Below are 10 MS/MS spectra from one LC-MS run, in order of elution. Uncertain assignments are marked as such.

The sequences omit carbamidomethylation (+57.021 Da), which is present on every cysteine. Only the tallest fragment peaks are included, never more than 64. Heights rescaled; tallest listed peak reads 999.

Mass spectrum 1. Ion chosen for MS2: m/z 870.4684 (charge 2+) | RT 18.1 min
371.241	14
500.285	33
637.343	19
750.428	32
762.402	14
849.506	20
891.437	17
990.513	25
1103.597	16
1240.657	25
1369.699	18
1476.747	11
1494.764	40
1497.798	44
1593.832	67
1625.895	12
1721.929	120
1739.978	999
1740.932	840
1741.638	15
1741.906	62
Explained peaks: y7 849.506; y13 1497.798; b7 762.402; b8 891.437; b13 1494.764; b14 1593.832; b13-H2O 1476.747
Peptide matches:
1) LEYAATLQ[Deamidated]NARVYVK, 0.85
2) none of these, 0.15

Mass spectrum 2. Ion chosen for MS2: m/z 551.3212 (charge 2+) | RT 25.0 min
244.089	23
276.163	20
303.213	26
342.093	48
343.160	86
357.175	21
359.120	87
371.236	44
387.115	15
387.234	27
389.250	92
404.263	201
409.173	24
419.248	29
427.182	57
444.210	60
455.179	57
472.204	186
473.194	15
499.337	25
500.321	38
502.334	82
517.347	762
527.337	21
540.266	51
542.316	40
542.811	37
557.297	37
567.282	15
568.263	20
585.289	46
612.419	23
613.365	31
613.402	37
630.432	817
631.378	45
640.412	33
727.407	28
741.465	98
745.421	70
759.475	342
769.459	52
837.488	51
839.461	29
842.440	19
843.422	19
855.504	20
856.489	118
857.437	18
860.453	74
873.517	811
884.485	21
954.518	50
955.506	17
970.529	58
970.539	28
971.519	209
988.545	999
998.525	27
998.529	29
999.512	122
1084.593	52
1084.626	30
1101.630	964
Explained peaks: y2 303.213; y3 404.263; y4 517.347; y5 630.432; y6 759.475; y7 873.517; y8 988.545; b3 343.160; b4 472.204; b5 585.289; y3-NH3 387.234; y4-H2O 499.337; y4-NH3 500.321; y5-H2O 612.419; y5-NH3 613.402; y6-H2O 741.465; y6-H2O^2+ 371.236; y7-H2O 855.504; y7-NH3 856.489; y8-H2O 970.529; y8-NH3 971.519; b4-NH3 455.179; b5-H2O 567.282; b5-NH3 568.263; a4 444.210; a5 557.297; precursor-H2O^2+ 542.316; precursor 1101.630; int. NQ[Deamidated]I 357.175; int. DNQ[Deamidated] 359.120
Peptide matches:
1) IDNQ[Deamidated]IITRK, 0.99

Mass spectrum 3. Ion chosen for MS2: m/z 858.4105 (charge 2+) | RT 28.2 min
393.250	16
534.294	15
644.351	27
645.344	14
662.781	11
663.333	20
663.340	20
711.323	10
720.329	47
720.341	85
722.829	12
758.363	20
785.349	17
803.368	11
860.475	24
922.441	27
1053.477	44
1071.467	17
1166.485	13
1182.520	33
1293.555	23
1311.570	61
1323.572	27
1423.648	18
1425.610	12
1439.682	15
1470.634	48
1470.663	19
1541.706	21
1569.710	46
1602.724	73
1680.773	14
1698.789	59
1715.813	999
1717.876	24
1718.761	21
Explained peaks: y3 393.250; y5 644.351; y7 922.441; y8 1053.477; y9 1182.520; y10 1311.570; y11 1439.682; y11^2+ 720.329; y12 1602.724; b4 534.294; b5 663.333; b10 1323.572; b11 1470.634; b12 1569.710; b12^2+ 785.349; y10-H2O 1293.555; y11-H2O^2+ 711.323; a12 1541.706; precursor 1715.813
Peptide matches:
1) LYKQ[Deamidated]EMYDHNFVK, 0.99

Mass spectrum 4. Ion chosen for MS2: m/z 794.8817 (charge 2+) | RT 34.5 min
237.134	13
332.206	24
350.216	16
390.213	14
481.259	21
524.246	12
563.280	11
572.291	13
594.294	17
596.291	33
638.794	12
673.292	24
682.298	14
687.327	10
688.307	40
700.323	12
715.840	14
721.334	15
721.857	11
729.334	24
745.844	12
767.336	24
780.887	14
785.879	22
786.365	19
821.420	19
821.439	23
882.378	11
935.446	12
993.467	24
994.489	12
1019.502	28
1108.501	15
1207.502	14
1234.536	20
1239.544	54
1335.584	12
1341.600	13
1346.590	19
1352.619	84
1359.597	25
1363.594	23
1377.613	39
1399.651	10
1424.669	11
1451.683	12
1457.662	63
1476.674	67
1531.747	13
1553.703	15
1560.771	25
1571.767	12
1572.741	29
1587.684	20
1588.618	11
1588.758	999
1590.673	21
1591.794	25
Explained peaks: y4 390.213; y6 594.294; y8 821.420; y10 993.467; y11 1108.501; y12 1239.544; y13 1352.619; y14 1451.683; b2 237.134; b3 350.216; b4 481.259; b5 596.291; b8 882.378; y13-NH3 1335.584; b3-H2O 332.206; precursor-H2O^2+ 785.879; precursor-NH3^2+ 786.365; precursor 1588.758
Peptide matches:
1) HVIMDGN[Deamidated]NLGFTGGR, 0.70
2) HVIMDGNN[Deamidated]LGFTGGR, 0.25

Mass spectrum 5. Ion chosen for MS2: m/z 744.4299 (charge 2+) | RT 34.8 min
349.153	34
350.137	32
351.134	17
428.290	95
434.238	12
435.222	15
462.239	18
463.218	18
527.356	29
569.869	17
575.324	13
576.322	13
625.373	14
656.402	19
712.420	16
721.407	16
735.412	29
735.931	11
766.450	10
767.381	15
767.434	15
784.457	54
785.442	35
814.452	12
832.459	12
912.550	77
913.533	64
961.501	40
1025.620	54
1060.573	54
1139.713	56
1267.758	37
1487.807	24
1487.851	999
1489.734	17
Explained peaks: y4 428.290; y5 527.356; y6 656.402; y7 785.442; y8 913.533; y10 1139.713; y11 1267.758; b3 349.153; b4 462.239; b5 575.324; b7 832.459; b8 961.501; b9 1060.573; y7-H2O 767.434; y11-H2O^2+ 625.373; b7-H2O 814.452; precursor-H2O^2+ 735.412; precursor-NH3^2+ 735.931; precursor 1487.851
Peptide matches:
1) GYQIIKQ[Deamidated]EVPLAK, 0.85
2) GYQ[Deamidated]IIKQEVPLAK, 0.10

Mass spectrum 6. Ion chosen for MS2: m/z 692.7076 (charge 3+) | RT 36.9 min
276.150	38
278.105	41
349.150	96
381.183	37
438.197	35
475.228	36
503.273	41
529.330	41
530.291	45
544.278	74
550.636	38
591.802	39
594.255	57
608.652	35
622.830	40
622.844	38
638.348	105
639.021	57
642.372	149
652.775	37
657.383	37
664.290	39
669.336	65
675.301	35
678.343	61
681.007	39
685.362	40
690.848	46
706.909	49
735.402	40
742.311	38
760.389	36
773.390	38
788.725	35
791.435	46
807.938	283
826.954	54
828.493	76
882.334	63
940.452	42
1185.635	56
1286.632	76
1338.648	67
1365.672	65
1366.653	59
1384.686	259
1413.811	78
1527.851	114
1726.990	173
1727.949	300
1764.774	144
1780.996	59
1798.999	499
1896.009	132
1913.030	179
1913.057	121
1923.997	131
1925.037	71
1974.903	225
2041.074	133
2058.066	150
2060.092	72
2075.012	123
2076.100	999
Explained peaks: y5 529.330; y8 828.493; y11 1185.635; y12^2+ 657.383; y13^2+ 706.909; y14 1527.851; y15^2+ 807.938; y16 1727.949; y17 1798.999; y18 1913.030; y18^3+ 638.348; b3 349.150; b6 664.290; y17-H2O 1780.996; y18-NH3 1896.009; precursor 2076.100
Peptide matches:
1) YNALSDVKDQ[Deamidated]LGKNPTAIK, 0.95

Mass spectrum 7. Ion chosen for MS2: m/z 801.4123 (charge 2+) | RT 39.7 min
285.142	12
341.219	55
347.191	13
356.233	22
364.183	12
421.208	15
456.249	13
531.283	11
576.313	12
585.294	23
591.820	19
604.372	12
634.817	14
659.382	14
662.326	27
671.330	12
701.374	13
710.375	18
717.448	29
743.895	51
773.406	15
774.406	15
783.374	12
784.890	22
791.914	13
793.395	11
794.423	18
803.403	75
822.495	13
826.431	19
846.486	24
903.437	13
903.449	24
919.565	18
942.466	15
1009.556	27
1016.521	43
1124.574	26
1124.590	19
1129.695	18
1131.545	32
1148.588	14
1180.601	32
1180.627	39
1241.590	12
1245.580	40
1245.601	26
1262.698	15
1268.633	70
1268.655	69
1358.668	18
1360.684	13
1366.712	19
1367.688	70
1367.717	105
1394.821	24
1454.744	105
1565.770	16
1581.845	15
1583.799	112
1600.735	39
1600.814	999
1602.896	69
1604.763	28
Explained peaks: y3 347.191; y6 659.382; y7 774.406; y8 903.437; y9 1016.521; y10 1131.545; y11 1245.601; y12 1358.668; y13^2+ 743.895; b3 356.233; b5 585.294; b8 942.466; y12-NH3^2+ 671.330; precursor-H2O^2+ 791.914; precursor 1600.814
Peptide matches:
1) NKLNDLEDALQQ[Deamidated]AK picked at isotope +1, 0.90

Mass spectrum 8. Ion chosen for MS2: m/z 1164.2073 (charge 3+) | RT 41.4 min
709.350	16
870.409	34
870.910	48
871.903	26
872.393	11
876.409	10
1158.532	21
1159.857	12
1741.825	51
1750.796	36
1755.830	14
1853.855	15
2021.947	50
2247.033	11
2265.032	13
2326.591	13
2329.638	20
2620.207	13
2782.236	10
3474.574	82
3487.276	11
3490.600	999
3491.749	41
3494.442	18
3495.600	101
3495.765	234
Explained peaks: y5 709.350; y6 872.393; y16 1853.855; y18 2021.947; y24 2620.207; b7 870.409; b16 1750.796; y20-NH3 2247.033
Peptide matches:
1) AWM[Oxidation]THNLGADINQPANPPTQATTGNYYQWGR picked at isotope +1, 0.60
2) none of these, 0.40

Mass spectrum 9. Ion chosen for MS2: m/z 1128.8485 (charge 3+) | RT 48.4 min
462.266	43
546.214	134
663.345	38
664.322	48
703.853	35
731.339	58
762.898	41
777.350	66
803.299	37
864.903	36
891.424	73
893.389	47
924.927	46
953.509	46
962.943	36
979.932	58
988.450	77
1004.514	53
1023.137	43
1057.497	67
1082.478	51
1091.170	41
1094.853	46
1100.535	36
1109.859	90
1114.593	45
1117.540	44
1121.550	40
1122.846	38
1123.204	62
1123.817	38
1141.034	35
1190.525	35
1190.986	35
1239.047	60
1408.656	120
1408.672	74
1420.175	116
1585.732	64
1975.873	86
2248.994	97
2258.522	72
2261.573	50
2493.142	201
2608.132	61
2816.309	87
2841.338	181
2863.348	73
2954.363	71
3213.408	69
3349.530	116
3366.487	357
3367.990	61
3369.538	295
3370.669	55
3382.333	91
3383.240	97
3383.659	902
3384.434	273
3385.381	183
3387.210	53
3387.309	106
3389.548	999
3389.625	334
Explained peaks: y4 462.266; y6 663.345; y8 891.424; y9 1004.514; y12 1408.656; y27^3+ 1023.137; b5 546.214; b7 803.299; b18 1975.873; b18^2+ 988.450; b20 2248.994; b21^2+ 1190.525; b22 2493.142; y10-H2O 1117.540; b16-NH3^2+ 864.903; b18-NH3^2+ 979.932; precursor-NH3^3+ 1122.846
Peptide matches:
1) NTTNDPCPSGFRLPTSTEWSMLNNNSSVTR picked at isotope +1, 0.85
2) none of these, 0.15

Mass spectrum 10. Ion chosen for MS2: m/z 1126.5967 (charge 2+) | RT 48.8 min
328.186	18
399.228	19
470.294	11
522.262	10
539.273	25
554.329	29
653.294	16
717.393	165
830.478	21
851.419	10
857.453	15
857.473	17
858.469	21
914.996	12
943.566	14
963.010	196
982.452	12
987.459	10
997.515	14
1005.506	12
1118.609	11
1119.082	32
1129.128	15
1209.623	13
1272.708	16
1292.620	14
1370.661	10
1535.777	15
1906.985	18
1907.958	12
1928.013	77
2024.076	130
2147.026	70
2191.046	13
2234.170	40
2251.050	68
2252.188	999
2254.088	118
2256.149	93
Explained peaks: y5 554.329; y6 717.393; y7 830.478; y8 943.566; y11 1272.708; y15^2+ 857.453; y17^2+ 963.010; y18 2024.076; b3 328.186; b5 539.273; b8 851.419; b14 1535.777; y17-H2O 1906.985; y17-NH3 1907.958; b5-NH3 522.262; b12-NH3 1292.620; precursor 2252.188
Peptide matches:
1) Q[Deamidated]VVPNPTNQ[Deamidated]TDILIYPNPVK, 0.70
2) Q[Deamidated]VVPNPTN[Deamidated]QTDILIYPNPVK, 0.10
3) none of these, 0.20

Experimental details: The sample was taken from Chryseobacterium nematophagum. Sample details: material: culture supernatant (secreted proteins); genotype: wild type; time: overnight culture; extract: TCA precipitation. Protein cleavage by trypsin. Note that the instrument was timsTOF HT.